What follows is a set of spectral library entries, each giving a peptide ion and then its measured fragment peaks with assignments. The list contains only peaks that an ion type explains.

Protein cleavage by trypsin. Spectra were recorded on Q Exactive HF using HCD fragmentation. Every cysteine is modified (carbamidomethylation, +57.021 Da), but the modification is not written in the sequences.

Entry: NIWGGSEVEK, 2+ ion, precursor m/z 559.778
891.421 / 0.53 = y8
874.400 / 0.03 = y8-NH3
873.409 / 0.03 = y8-H2O
705.342 / 0.31 = y7
648.318 / 0.07 = y6
591.298 / 0.02 = y5
437.701 / 0.07 = y8-NH3^2
414.214 / 0.03 = b3
375.224 / 0.07 = y3
331.125 / 0.03 = int. GGSE
276.155 / 0.05 = y2
258.145 / 0.04 = y2-H2O
229.118 / 0.26 = int. EV
228.135 / 0.13 = b2
211.108 / 0.02 = b2-NH3
201.123 / 0.23 = int. EV-CO
200.140 / 1.00 = a2
159.092 / 0.21 = imm W
147.113 / 0.06 = y1
130.086 / 0.03 = y1-NH3
129.102 / 0.08 = y1-H2O
102.056 / 0.03 = imm E
Estimated probability: 0.99

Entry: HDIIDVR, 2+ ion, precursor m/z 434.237
730.409 / 0.29 = y6
615.380 / 0.18 = y5
594.289 / 0.16 = b5
502.299 / 0.04 = y4
425.231 / 0.03 = prec-H2O^2
366.177 / 0.08 = b3
348.166 / 0.08 = b3-H2O
338.182 / 0.04 = a3
274.187 / 1.00 = y2
257.160 / 0.06 = y2-NH3
253.093 / 0.45 = b2
229.118 / 0.03 = int. DI
201.123 / 0.06 = int. DI-CO
175.119 / 0.25 = y1
158.092 / 0.04 = y1-NH3
110.072 / 1.00 = imm H
Estimated probability: 0.99

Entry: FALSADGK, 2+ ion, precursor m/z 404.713
661.351 / 0.12 = y7
590.314 / 0.24 = y6
572.303 / 0.03 = y6-H2O
477.230 / 0.22 = y5
459.218 / 0.02 = y5-H2O
390.198 / 0.07 = y4
372.189 / 0.02 = y4-H2O
331.125 / 0.01 = int. SADG
319.161 / 0.11 = y3
301.151 / 0.02 = y3-H2O
274.103 / 0.02 = int. SAD
219.113 / 0.13 = b2
204.134 / 0.20 = y2
201.123 / 0.03 = int. LS
191.118 / 0.38 = a2
187.108 / 0.01 = y2-NH3
186.124 / 0.04 = y2-H2O
185.128 / 0.01 = int. AL
183.113 / 0.01 = int. LS-H2O
173.128 / 0.01 = int. LS-CO
157.133 / 0.03 = int. AL-CO
147.113 / 0.04 = y1
130.086 / 0.05 = y1-NH3
129.102 / 0.10 = y1-H2O
120.081 / 1.00 = imm F
Estimated probability: 0.99

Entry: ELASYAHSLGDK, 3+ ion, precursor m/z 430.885
890.432 / 0.16 = y8
727.366 / 0.38 = y7
656.333 / 0.39 = y6
617.282 / 0.18 = b6-H2O
524.751 / 0.27 = y10^2
519.273 / 0.46 = y5
489.235 / 0.47 = y9^2
445.720 / 0.36 = y8^2
364.188 / 0.20 = y7^2
328.669 / 0.21 = y6^2
319.159 / 0.21 = y3
215.138 / 0.45 = a2
147.112 / 0.55 = y1
136.075 / 1.00 = imm Y
130.086 / 0.32 = y1-NH3
129.102 / 0.55 = y1-H2O
110.071 / 0.90 = imm H
102.055 / 0.17 = a1
Estimated probability: 0.90